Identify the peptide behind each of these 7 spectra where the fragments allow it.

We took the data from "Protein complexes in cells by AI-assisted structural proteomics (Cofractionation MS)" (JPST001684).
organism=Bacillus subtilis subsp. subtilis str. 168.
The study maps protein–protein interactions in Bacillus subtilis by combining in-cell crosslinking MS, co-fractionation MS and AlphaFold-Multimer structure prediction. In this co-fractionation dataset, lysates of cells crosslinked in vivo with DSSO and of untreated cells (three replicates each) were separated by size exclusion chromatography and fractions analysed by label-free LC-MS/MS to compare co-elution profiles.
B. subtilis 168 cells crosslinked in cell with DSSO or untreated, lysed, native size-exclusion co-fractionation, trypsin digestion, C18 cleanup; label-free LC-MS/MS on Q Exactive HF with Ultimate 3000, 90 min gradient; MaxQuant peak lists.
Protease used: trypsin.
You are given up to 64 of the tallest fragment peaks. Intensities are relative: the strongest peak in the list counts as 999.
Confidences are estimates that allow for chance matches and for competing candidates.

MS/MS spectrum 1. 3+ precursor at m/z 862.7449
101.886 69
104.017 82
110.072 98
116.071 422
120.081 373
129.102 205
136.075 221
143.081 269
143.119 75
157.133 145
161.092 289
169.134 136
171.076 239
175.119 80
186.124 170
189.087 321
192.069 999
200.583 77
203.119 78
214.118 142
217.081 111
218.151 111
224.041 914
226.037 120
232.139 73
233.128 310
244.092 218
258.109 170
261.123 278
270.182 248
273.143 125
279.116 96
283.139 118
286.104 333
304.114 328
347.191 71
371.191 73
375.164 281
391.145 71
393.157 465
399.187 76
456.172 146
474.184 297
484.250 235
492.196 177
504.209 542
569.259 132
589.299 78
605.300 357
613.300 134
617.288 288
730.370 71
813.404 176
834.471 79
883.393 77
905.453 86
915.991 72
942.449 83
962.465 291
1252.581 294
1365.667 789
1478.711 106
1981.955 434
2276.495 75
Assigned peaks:
y2 218.151
y3 347.191
y4 484.250
y5 613.300
y7 813.404
y11 1252.581
y12 1365.667
y17 1981.955
b2 189.087
b4 391.145
b5 492.196
y1-H2O 129.102
b2-H2O 171.076
b3-H2O 258.109
b5-H2O 474.184
a2 161.092
internal TSD-H2O 286.104
internal TSD 304.114
internal PYN 375.164
internal PYNE 504.209
imm. H 110.072
imm. Y 136.075
Candidate: STSDTIPYNEILN[-17.0265]DNISLEHEAK, 0.35; alternatively STSDTIPYNEILNDN[-17.0265]ISLEHEAK, 0.35
The fragments leave the site open.

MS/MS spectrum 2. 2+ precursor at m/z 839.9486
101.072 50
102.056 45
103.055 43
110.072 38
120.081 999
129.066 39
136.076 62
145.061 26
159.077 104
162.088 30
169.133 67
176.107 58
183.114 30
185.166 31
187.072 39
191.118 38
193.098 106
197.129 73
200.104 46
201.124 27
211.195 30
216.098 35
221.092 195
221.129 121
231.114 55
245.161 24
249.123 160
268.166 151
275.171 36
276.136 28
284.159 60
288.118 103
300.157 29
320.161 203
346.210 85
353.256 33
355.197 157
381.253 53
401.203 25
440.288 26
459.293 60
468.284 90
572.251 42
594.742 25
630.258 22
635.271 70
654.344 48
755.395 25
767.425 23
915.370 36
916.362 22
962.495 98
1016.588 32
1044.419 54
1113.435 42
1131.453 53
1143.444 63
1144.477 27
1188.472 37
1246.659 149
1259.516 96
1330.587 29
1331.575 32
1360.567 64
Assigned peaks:
y2 275.171
y3 346.210
y4 459.293
y8 962.495
y11 1246.659
b2 221.092
b3 320.161
a2 193.098
imm. Q 101.072
imm. Y 136.076
Candidate: GYVLGNIDC[+71.0371]TIIAQK, 0.75

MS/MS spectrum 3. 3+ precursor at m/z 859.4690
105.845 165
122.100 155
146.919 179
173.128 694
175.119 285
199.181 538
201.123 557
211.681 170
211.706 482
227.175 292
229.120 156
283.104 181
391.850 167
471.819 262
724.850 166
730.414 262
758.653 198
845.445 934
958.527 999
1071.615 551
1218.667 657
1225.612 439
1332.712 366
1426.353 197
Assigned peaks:
y1 175.119
y6 730.414
y7 845.445
y8 958.527
y9 1071.615
y10 1218.667
y11 1332.712
b11-H2O 1225.612
internal SL-CO 173.128
internal LI-CO 199.181
internal SL 201.123
internal LI 227.175
Candidate: YGFSFKKSLGQNFLIDTNILNR with an M+1 precursor, 0.85
Chemical formula: C119H183N31O33
Calculated mass: 2574.3595 Da
Protein match: Ribosomal RNA small subunit methyltransferase A (rsmA, P37468)
Protein positions: 18-39
Residues the ladder does not order: Y1-Q11, T17-N21

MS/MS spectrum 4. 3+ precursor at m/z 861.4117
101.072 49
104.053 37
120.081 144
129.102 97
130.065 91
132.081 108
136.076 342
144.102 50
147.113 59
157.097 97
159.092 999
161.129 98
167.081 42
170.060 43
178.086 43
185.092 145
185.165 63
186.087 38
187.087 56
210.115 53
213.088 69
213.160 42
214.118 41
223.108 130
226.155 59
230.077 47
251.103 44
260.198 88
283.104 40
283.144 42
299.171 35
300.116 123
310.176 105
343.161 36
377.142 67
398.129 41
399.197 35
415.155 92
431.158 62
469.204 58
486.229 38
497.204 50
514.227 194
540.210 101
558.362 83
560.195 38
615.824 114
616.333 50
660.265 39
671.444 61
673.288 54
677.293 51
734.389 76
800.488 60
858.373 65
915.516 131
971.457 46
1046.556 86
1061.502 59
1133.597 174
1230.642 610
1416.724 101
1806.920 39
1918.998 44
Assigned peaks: none made
Candidate: no reliable match

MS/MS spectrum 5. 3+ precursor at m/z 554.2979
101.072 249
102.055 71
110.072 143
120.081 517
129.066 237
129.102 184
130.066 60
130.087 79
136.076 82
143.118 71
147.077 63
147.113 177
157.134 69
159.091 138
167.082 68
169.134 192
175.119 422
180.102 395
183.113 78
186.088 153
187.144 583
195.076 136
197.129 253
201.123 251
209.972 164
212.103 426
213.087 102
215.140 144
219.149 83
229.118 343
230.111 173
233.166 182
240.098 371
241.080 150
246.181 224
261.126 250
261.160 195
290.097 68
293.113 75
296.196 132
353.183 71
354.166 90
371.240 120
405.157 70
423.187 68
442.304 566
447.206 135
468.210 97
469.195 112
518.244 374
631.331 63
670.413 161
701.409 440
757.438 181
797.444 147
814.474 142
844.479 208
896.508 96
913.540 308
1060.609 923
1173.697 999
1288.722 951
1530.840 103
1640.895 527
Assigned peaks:
y1 147.113
y2 246.181
y4 442.304
y6 670.413
y7 757.438
y8 844.479
b2 261.126
b3 447.206
b4 518.244
b5 631.331
y1-H2O 129.102
y1-NH3 130.087
b2-CH4SO 197.129
imm. Q 101.072
imm. W 159.091
Candidate: LM[+15.9949]WALGQSSDLPVVK with an M+1 precursor, 0.98
Chemical formula: C75H122N18O22S
Calculated mass: 1658.8702 Da
Protein match: L-asparaginase 1 (ansA, P26900)
Protein positions: 302-316
Residues the ladder does not order: L1-M2, G6-Q7, D10-L11, P12-V13

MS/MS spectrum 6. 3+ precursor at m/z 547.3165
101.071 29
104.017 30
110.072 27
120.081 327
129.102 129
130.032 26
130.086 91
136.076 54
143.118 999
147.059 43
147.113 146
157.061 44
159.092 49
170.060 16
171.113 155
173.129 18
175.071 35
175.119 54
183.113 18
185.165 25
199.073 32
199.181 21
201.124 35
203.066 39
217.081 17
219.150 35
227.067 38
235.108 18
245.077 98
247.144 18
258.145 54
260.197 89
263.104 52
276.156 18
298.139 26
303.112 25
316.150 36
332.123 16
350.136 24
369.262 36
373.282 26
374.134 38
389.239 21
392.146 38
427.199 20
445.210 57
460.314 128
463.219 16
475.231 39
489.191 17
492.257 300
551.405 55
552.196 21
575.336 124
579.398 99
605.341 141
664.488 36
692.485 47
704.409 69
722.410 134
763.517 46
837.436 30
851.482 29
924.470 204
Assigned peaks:
y1 147.113
y2 276.156
y3 389.239
b3 369.262
b5 579.398
b6 692.485
b7 763.517
y1-H2O 129.102
y1-NH3 130.086
y2-H2O 258.145
a2 185.165
a5 551.405
a6 664.488
imm. Q 101.071
imm. W 159.092
Candidate: VLRPILAC[+71.0371]QWIEK, 0.90
Protein match: Uncharacterized protein YcgL (ycgL, P94389)
Protein positions: 154-166

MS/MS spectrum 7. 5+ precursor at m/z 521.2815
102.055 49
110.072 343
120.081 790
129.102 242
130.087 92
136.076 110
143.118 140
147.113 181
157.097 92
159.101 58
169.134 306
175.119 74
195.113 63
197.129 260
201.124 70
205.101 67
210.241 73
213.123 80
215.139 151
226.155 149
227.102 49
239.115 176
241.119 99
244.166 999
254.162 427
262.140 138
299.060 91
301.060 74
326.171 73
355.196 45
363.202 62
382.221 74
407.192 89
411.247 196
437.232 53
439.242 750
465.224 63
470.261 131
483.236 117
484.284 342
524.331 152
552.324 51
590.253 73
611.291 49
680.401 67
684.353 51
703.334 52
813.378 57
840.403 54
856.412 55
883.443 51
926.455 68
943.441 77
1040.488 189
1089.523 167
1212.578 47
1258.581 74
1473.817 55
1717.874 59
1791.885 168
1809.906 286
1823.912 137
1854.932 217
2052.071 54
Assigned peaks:
y1 147.113
y2 244.166
y4 484.284
y6 680.401
y12 1473.817
y14 1717.874
y15 1854.932
y17+++ 684.353
b2 254.162
b3 382.221
b4 439.242
b5 552.324
b15 1809.906
y1-H2O 129.102
y1-NH3 130.087
y2-H2O 226.155
b15-H2O 1791.885
a4 411.247
a5 524.331
internal PV-CO 169.134
internal PV 197.129
internal PE[+14.0157]-CO 213.123
internal TI 215.139
internal PE[+14.0157] 241.119
imm. E 102.055
imm. H 110.072
imm. F 120.081
Candidate: RPQGIPVHEDFRFETIPVPE[+14.0157]PK, 0.45; alternatively RPQGIPVHEDFRFE[+14.0157]TIPVPEPK, 0.10; alternatively RPQGIPVHEDFR[+14.0157]FETIPVPEPK, 0.05
The fragments leave the site open.